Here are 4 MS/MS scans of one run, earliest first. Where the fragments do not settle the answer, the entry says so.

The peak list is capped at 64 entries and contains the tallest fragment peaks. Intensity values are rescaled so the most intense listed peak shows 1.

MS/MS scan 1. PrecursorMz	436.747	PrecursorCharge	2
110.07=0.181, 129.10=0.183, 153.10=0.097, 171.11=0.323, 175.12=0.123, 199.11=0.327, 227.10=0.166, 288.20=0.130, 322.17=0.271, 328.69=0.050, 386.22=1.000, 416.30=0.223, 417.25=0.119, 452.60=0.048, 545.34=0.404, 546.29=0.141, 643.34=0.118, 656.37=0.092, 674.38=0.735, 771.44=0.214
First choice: TPEKELR (confidence 60%) / TPEEIRK (confidence 35%)
Another sequence also explains some of the peaks.
Explained peaks for the first candidate:
110.07=0.181 "n/a", 129.10=0.183 "n/a", 153.10=0.097 "n/a", 171.11=0.323 "a2", 175.12=0.123 "y1", 199.11=0.327 "b2", 227.10=0.166 "internal-PE", 288.20=0.130 "y2", 322.17=0.271 "n/a", 328.69=0.050 "y5-H2O++", 386.22=1.000 "y6++", 416.30=0.223 "n/a", 417.25=0.119 "y3", 452.60=0.048 "n/a", 545.34=0.404 "y4", 546.29=0.141 "n/a", 643.34=0.118 "n/a", 656.37=0.092 "y5-H2O", 674.38=0.735 "y5", 771.44=0.214 "y6"

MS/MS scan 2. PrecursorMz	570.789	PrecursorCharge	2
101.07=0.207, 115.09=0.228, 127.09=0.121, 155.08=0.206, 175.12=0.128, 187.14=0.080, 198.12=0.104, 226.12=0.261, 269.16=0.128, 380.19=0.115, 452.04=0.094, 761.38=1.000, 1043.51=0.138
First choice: PGPQPSAETTR (confidence 85%)
Explained peaks:
101.07=0.207 "Q immonium", 115.09=0.228 "n/a", 127.09=0.121 "a2", 155.08=0.206 "b2", 175.12=0.128 "y1", 187.14=0.080 "n/a", 198.12=0.104 "internal-PQ-CO", 226.12=0.261 "internal-PQ", 269.16=0.128 "n/a", 380.19=0.115 "b4", 452.04=0.094 "n/a", 761.38=1.000 "y7", 1043.51=0.138 "y10"

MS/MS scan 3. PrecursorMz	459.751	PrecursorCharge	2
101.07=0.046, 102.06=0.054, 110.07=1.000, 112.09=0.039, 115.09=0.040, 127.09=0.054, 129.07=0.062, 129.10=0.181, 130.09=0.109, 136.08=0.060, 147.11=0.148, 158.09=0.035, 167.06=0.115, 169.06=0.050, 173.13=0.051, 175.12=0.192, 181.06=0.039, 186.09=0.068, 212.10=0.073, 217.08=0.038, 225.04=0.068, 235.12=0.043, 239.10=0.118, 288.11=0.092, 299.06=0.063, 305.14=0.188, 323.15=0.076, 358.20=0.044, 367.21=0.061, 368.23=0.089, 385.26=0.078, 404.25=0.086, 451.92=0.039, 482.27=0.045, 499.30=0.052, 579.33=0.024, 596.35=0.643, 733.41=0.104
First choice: QGHPLNPR (confidence 75%)
Explained peaks:
101.07=0.046 "a1", 102.06=0.054 "n/a", 110.07=1.000 "H immonium", 112.09=0.039 "R-NH3 immonium", 115.09=0.040 "n/a", 127.09=0.054 "n/a", 129.07=0.062 "n/a", 129.10=0.181 "n/a", 130.09=0.109 "n/a", 136.08=0.060 "n/a", 147.11=0.148 "n/a", 158.09=0.035 "a2", 167.06=0.115 "n/a", 169.06=0.050 "b2-NH3", 173.13=0.051 "n/a", 175.12=0.192 "y1", 181.06=0.039 "n/a", 186.09=0.068 "b2", 212.10=0.073 "internal-NP", 217.08=0.038 "n/a", 225.04=0.068 "n/a", 235.12=0.043 "internal-HP", 239.10=0.118 "n/a", 288.11=0.092 "n/a", 299.06=0.063 "n/a", 305.14=0.188 "b3-H2O", 323.15=0.076 "b3", 358.20=0.044 "n/a", 367.21=0.061 "y6++", 368.23=0.089 "n/a", 385.26=0.078 "n/a", 404.25=0.086 "n/a", 451.92=0.039 "n/a", 482.27=0.045 "y4-NH3", 499.30=0.052 "y4", 579.33=0.024 "y5-NH3", 596.35=0.643 "y5", 733.41=0.104 "y6"

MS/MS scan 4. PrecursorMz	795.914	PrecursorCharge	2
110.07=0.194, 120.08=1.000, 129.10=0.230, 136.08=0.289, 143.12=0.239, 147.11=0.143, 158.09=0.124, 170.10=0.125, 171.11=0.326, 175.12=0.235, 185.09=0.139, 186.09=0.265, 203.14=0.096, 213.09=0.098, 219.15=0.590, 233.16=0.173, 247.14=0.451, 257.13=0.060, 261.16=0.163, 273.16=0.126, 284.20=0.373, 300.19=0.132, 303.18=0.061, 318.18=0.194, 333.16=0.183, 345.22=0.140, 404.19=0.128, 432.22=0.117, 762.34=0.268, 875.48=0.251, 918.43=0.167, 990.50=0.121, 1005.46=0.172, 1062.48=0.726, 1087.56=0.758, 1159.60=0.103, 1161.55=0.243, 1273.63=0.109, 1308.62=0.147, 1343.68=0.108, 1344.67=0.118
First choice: none found

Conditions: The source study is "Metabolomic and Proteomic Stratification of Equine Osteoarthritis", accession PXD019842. Organism of origin: Equus caballus. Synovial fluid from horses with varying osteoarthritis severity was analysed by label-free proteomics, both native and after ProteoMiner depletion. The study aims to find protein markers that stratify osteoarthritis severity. Conditions of this sample: material: synovial fluid; extract: ProteoMiner depleted. Cleavage enzyme: trypsin. The spectra were recorded on Q Exactive.